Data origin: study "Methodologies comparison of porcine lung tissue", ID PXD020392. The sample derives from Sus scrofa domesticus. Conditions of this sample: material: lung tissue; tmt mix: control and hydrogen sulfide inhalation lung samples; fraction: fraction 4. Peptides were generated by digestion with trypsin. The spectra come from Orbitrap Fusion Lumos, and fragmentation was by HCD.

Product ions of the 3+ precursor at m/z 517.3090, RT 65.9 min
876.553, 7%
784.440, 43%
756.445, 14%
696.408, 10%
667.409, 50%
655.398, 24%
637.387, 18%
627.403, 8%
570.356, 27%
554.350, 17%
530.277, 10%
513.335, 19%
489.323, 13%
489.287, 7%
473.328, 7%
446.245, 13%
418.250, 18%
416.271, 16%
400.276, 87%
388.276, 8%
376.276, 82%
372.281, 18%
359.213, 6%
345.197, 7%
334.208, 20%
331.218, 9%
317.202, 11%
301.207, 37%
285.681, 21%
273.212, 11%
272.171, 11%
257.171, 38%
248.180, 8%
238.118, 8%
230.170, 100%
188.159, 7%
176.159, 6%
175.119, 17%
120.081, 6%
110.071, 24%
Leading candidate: [TMT6plex]-AVPGTEVPGHK[TMT6plex]
Confidence: 99%
Molecular formula: C64[13C]8H118N16[15N]2O19 | Intensity explained: 76% | Protein: Nucleolar protein 8 (NOL8, A0A0B8RTF4) | Residues: 129-139 | Taxon: Sus scrofa | Precursor neutral mass: 1548.905 Da | Order not fixed by the main ion series: P3-G4
Peak assignments:
immonium H	110.071
intact tag	230.170
y2^2	257.171
a1	273.212
y3^2	285.681
b1	301.207
y4^2	334.208
a2	372.281
y1	376.276
b2	400.276
y2	513.335
b4	554.350
y3	570.356
a5	627.403
b5-18	637.387
b5	655.398
y4	667.409
a6	756.445
b6	784.440